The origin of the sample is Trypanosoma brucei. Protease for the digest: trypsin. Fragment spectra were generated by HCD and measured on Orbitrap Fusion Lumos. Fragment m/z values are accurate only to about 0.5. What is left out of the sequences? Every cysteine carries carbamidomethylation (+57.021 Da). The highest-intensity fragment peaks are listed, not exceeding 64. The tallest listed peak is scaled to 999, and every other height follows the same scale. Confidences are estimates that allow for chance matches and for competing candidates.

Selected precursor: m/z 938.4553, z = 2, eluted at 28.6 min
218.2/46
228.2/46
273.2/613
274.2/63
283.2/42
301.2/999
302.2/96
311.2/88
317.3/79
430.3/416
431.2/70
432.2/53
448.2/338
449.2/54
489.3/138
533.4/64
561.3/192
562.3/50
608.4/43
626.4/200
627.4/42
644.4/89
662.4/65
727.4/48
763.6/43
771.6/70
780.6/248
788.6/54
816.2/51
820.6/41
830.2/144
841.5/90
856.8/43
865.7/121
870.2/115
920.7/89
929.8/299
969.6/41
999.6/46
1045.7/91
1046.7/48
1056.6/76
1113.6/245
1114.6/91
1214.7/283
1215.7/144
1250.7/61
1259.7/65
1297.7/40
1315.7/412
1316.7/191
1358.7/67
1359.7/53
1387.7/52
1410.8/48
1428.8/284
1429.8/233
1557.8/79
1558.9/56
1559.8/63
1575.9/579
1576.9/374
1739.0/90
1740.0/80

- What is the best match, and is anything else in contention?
  HYFLTTGSQSQHGDVAK [confident]

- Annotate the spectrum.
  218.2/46 [y2]
228.2/46 [?]
273.2/613 [a2]
274.2/63 [?]
283.2/42 [b2-H2O]
301.2/999 [b2]
302.2/96 [?]
311.2/88 [?]
317.3/79 [y3]
430.3/416 [b3-H2O]
431.2/70 [?]
432.2/53 [?]
448.2/338 [b3]
449.2/54 [b3 iso1]
489.3/138 [y5]
533.4/64 [a4]
561.3/192 [b4]
562.3/50 [b4 iso1]
608.4/43 [y6-H2O]
626.4/200 [y6]
627.4/42 [y6 iso1]
644.4/89 [b5-H2O]
662.4/65 [b5]
727.4/48 [?]
763.6/43 [b6]
771.6/70 [?]
780.6/248 [b14²⁺]
788.6/54 [y15²⁺]
816.2/51 [?]
820.6/41 [b7]
830.2/144 [b15²⁺]
841.5/90 [y8]
856.8/43 [?]
865.7/121 [b16²⁺]
870.2/115 [y16²⁺]
920.7/89 [?]
929.8/299 [precursor-H2O²⁺]
969.6/41 [y9]
999.6/46 [?]
1045.7/91 [?]
1046.7/48 [?]
1056.6/76 [y10]
1113.6/245 [y11]
1114.6/91 [y11 iso1]
1214.7/283 [y12]
1215.7/144 [y12 iso1]
1250.7/61 [b11]
1259.7/65 [?]
1297.7/40 [y13-H2O]
1315.7/412 [y13]
1316.7/191 [y13 iso1]
1358.7/67 [?]
1359.7/53 [?]
1387.7/52 [b12]
1410.8/48 [y14-H2O]
1428.8/284 [y14]
1429.8/233 [y14 iso1]
1557.8/79 [y15-H2O]
1558.9/56 [?]
1559.8/63 [b14]
1575.9/579 [y15]
1576.9/374 [y15 iso1]
1739.0/90 [y16]
1740.0/80 [y16 iso1]

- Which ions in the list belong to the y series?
  y2, y3, y5, y6, y8, y9, y10, y11, y12, y13, y14, y15 and y16.

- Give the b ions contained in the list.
  b2, b3, b4, b5, b6, b7, b11, b12, b14, b15 and b16.

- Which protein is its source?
  Uncharacterized protein (Tb10.389.1160, Q388Z1), residues 627 to 643.

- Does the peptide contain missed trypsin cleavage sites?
  The peptide contains none.